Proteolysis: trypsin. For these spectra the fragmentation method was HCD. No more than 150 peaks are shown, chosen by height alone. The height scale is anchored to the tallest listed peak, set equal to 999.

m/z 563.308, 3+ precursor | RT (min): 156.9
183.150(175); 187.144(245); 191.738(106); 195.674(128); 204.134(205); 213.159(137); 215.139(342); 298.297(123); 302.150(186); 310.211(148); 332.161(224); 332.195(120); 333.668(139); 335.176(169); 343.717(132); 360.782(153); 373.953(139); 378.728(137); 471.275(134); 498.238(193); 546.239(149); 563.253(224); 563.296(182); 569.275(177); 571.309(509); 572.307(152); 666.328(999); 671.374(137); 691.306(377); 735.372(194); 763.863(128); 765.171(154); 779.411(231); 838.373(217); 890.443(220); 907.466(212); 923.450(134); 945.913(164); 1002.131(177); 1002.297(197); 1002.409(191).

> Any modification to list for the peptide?
No.

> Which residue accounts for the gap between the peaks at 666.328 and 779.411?
The match is leucine or isoleucine (L/I): gap 113.083, residue mass 113.084.

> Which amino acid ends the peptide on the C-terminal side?
The residue is lysine (K).

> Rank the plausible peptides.
LTLENPLQLPAYMGK
Chance of being right: 0.99

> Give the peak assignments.
a2 = 187.144, y2 = 204.134, b2 = 215.139, b3-H2O = 310.211, int PAY = 332.161, y6^2 = 333.668, y3 = 335.176, y4 = 498.238, y5 = 569.275, b5 = 571.309, b5+i = 572.307, y6 = 666.328, y7 = 779.411, y8-NH3 = 890.443, y8 = 907.466

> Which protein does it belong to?
Chlorosome envelope protein X (csmX, Q8KEN5), residues 99 to 113.

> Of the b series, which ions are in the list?
b2 and b5.

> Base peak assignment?
The peak at m/z 666.328 belongs to y6, i.e. the last 6 residues (PAYMGK), charge 1+.

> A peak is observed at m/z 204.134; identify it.
m/z 204.134, ion y2, the last 2 residues (GK), charge 1+.